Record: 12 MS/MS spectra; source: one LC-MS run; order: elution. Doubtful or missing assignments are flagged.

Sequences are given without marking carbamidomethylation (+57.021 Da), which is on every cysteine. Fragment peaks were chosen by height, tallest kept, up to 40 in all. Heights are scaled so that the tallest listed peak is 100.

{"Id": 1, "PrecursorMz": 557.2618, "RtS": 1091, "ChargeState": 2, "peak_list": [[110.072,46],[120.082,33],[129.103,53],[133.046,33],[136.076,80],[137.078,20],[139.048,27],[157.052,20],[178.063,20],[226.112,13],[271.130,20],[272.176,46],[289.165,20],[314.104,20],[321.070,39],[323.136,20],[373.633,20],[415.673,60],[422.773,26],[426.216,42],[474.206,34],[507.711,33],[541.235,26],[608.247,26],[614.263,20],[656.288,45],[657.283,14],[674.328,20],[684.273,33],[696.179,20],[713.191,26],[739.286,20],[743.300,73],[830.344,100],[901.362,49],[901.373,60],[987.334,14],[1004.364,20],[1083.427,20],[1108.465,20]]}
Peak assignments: none
Rank 1: none found
Observed mass: 1112.509 Da

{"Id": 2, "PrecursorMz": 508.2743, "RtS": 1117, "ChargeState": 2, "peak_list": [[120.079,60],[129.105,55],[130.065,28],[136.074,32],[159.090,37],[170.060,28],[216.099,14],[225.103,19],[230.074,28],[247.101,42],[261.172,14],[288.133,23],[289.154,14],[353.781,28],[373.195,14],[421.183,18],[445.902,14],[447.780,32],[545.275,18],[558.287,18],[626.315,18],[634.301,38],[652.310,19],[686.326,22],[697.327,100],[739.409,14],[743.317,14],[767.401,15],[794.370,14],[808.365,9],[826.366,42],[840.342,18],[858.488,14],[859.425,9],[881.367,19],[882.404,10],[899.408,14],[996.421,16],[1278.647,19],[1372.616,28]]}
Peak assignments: none
Rank 1: unidentified
Observed mass: 1014.534 Da

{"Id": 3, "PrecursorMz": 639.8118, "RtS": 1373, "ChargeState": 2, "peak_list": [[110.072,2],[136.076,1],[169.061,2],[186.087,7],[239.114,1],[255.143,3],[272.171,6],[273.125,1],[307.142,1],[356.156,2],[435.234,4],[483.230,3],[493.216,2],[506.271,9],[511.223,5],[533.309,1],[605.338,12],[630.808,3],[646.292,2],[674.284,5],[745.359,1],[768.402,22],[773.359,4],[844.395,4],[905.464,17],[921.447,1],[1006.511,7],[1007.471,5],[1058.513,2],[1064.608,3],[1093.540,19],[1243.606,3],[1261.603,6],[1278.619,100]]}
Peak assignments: none
Rank 1: no peptide assigned
Observed mass: 1277.609 Da

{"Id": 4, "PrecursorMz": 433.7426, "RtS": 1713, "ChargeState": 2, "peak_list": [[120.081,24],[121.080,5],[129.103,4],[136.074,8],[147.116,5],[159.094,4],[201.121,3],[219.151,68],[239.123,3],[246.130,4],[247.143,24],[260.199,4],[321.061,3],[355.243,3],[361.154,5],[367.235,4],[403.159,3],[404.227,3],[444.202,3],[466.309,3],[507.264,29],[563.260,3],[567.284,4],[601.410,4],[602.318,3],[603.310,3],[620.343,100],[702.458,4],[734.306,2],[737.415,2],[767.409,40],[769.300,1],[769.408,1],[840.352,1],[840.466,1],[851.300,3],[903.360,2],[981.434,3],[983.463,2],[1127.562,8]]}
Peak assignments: 147.12: y1; 260.20: y2; 507.26: y4; 620.34: y5; 767.41: y6; 247.14: b2; 129.10: y1-H2O; 603.31: y5-NH3; 219.15: a2; 361.15: LSC internal; 120.08: imm(F)
Rank 1: VFLSCIK
Match probability: 0.85
Error: -2.9 ppm | Observed mass: 865.471 Da

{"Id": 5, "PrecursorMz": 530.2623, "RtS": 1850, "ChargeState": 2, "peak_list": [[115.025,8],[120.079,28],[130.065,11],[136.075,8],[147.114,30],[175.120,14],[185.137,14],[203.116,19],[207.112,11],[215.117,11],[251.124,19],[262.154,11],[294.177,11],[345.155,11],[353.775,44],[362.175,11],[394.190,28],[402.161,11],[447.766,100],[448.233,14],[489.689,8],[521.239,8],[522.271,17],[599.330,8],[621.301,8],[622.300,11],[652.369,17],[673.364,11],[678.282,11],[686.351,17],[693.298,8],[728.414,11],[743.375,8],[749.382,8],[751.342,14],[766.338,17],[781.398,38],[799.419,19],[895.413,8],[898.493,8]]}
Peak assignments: 147.11: y1; 294.18: y2; 652.37: y6; 781.40: y7; 766.34: b7; 895.41: b8-H2O; 251.12: a2; 120.08: imm(F)
Rank 1: FMETGISFK
Match probability: 0.55
Observed mass: 1058.510 Da

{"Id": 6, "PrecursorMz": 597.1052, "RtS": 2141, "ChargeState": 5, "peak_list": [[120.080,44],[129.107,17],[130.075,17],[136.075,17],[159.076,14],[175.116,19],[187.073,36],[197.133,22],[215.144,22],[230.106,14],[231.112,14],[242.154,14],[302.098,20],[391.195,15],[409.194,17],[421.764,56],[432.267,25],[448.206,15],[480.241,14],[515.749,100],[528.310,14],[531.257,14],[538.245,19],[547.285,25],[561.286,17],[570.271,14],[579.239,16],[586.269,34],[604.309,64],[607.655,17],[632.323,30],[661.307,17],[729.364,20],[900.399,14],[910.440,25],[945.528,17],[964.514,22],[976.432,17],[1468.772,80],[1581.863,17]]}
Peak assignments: none
Rank 1: unknown
Observed mass: 2980.490 Da

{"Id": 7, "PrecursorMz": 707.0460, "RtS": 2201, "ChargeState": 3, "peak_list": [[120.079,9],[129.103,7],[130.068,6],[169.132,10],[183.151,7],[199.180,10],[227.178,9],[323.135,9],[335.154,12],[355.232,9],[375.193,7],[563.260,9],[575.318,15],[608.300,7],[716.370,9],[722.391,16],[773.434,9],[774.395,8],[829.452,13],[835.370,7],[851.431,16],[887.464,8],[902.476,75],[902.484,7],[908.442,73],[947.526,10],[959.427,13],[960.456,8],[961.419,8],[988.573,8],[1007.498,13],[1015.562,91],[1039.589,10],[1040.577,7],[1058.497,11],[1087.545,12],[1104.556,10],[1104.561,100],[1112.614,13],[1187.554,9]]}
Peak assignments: none
Rank 1: no reliable match
Observed mass: 2118.116 Da

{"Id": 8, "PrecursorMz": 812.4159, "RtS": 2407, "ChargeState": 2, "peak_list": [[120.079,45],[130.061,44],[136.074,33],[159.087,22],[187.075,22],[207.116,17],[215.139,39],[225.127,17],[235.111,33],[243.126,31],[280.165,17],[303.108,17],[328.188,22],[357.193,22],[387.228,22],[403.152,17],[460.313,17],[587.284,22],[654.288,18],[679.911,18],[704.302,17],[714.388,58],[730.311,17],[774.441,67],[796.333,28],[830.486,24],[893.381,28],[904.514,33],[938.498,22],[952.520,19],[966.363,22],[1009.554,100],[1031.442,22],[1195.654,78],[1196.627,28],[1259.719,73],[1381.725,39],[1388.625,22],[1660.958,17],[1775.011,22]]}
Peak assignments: 460.31: y4; 952.52: y8; 1009.55: y9; 1195.65: y10; 1381.73: y12; 225.13: b2-H2O; 654.29: b6-H2O; 215.14: a2; 357.19: WGL internal; 136.07: imm(Y)
Rank 1: ELGEWGLDTYLTVK
Match probability: 0.85
Error: -1.2 ppm | Observed mass: 1622.817 Da

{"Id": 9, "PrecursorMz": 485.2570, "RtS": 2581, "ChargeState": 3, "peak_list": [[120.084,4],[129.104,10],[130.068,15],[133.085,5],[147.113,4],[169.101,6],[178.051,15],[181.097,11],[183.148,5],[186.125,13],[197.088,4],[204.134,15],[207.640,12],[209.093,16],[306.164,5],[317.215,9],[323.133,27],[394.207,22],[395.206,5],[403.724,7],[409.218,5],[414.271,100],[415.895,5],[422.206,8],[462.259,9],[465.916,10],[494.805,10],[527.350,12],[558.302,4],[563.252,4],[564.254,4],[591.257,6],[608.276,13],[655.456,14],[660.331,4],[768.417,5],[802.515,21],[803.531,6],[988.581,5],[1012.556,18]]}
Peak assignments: 147.11: y1; 204.13: y2; 317.22: y3; 414.27: y4; 207.64: y4²⁺; 129.10: y1-H2O; 186.13: y2-H2O
Rank 1: RCHLDLGTSPLGK
Match probability: 0.65
Observed mass: 1452.749 Da

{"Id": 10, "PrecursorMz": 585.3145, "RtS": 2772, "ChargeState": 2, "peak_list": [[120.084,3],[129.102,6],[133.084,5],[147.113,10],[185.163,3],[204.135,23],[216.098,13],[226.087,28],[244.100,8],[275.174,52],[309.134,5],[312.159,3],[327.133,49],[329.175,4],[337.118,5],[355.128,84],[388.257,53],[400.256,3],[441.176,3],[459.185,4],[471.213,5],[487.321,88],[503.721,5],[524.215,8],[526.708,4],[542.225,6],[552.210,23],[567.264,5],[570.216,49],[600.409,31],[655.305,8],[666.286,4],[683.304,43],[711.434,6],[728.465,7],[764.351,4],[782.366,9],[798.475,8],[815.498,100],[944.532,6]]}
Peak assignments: none
Rank 1: unknown
Observed mass: 1168.614 Da

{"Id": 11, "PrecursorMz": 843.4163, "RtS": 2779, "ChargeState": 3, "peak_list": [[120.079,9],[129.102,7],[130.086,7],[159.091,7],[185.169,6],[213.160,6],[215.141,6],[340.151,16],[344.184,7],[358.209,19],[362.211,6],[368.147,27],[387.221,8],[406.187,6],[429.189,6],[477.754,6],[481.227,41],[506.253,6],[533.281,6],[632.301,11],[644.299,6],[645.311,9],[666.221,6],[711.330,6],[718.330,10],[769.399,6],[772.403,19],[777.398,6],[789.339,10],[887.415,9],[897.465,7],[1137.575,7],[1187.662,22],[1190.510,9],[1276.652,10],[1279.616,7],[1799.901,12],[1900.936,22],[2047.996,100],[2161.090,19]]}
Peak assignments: none
Rank 1: not identified
Observed mass: 2527.227 Da

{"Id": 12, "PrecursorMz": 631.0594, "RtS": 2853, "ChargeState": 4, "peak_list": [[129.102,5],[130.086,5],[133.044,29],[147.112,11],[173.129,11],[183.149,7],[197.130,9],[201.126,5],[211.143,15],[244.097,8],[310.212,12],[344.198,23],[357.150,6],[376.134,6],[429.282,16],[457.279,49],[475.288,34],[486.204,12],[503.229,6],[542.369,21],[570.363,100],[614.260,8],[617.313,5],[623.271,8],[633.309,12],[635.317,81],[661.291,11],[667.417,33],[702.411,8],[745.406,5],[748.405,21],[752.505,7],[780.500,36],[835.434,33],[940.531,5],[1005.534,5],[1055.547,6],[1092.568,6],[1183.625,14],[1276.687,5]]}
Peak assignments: none
Rank 1: no confident match
Observed mass: 2520.208 Da

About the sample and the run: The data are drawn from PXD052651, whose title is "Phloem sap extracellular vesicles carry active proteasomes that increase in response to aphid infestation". This one is from Cucumis melo var. momordica. Sample details: material: phloem sap extracellular vesicles. For digestion, trypsin was used. The spectra were recorded on TripleTOF 5600.